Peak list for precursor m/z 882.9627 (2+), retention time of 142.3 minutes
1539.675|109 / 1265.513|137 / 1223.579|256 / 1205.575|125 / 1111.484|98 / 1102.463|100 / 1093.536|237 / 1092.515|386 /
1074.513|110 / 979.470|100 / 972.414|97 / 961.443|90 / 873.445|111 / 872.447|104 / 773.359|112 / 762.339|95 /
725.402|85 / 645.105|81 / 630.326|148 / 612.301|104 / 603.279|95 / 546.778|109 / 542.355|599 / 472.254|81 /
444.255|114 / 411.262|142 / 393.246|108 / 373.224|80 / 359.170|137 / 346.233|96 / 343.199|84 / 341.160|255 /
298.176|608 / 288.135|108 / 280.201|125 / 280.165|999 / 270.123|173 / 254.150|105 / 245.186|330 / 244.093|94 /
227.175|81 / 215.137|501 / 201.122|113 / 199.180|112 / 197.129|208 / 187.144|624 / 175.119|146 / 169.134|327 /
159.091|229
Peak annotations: 159.09: imm W; 227.18: y(2)-H2O; 245.19: y(2); 270.12: b(2)-H2O; 280.17: int(PVT-H2O); 288.14: b(2); 298.18: int(PVT); 341.16: b(3)-H2O; 343.20: int(AISA); 346.23: y(3); 359.17: b(3); 411.26: int(PVTL); 472.25: b(4); 542.36: y(5); 630.33: b(6); 725.40: b(7)-H2O; 872.45: b(8); 873.45: b(8) 13C; 1074.51: b(10)-H2O; 1092.52: b(10); 1205.58: b(11)-H2O; 1223.58: b(11)
Top candidate: WTAISALEYGMPVTLI
ID confidence: 0.99
Modified residues: none
Monoisotopic mass: 1763.9168 Da
Mass error: -3.4 ppm
Share of listed intensity explained: 55%
Bond coverage: 9 of 15
Measured neutral mass: 1763.911 Da
Termini: one end was not made by the enzyme
Residues the ladder does not order: W1-T2, S5-A6, L7-E8, Y9-G10, P12-V13

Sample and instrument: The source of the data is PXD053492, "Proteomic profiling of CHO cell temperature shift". The sample comes from Cricetulus griseus. The digestion used trypsin. The instrument in this experiment was Orbitrap Eclipse; ions were fragmented by HCD.